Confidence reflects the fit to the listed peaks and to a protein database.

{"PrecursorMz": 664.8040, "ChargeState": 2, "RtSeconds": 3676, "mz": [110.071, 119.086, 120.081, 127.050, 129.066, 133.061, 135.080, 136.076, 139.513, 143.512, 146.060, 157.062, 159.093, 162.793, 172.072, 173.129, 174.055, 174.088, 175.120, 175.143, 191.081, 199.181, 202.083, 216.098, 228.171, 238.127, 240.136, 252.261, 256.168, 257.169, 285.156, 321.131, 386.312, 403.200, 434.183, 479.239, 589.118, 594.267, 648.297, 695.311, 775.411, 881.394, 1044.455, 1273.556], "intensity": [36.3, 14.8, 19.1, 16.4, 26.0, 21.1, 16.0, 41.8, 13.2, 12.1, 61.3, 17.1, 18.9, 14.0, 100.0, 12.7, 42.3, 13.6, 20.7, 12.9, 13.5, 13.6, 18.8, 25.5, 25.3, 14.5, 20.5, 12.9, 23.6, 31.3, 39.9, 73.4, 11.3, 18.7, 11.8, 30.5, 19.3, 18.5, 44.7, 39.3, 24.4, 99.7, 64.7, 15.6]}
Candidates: {"GNLYWTDW[Trp->Kynurenin]NR": "90%"}
PTMs: oxidation to kynurenine on W8; Cleavages seen: 7 of 9; Neutral mass: 1327.593 Da; Order not shown by the fragments: G1-N2, W8-N9
Fragment matches: 175.120 [y1 +R]; 479.239 [y3 +W[Trp->Kynurenin]N]; 594.267 [y4 +D]; 695.311 [y5 +T]; 881.394 [y6 +W]; 1044.455 [y7 +Y]; 172.072 [b2 +GN]; 285.156 [b3 +L]; 136.076 [imm Y]; 159.093 [imm W]

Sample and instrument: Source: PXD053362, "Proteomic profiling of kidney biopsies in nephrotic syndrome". Species: Homo sapiens. Sample details: material: laser-microdissected kidney biopsy tissue (FFPE); clinical group: idiopathic nephrotic syndrome. Digestion: trypsin. Data were collected with HCD fragmentation on Orbitrap Exploris 480.